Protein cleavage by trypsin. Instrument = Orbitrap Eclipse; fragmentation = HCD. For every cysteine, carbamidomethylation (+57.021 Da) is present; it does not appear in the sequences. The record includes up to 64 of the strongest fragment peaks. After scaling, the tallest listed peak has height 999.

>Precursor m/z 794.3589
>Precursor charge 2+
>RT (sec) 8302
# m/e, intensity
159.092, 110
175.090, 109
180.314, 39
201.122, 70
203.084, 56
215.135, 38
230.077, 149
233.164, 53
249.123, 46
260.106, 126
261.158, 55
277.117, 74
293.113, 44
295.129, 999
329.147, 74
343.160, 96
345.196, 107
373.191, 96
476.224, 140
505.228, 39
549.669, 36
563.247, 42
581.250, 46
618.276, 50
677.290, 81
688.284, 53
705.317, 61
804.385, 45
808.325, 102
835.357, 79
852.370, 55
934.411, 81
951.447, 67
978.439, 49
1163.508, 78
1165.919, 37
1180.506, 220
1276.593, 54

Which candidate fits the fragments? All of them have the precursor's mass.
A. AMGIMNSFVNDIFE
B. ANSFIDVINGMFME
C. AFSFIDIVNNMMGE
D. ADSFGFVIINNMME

A, which is AMGIMNSFVNDIFE. Matched b and y fragment ions: 9 for A, 0 for B, 0 for C and 0 for D.

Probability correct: 99%
Peak identities:
y2+	295.129
b2+	203.084
b3+	260.106
b4+	373.191
b6+	618.276
b7+	705.317
b8+	852.370
b9+	951.447
b11+	1180.506
y2-H2O+	277.117
y4-H2O+	505.228
b7-NH3+	688.284
b8-NH3+	835.357
b9-NH3+	934.411
b11-NH3+	1163.508
b12-NH3+	1276.593
a2+	175.090
a4+	345.196
internal-ND	230.077
internal-IF-CO	233.164
internal-IF	261.158
internal-VND	329.147
internal-NDI	343.160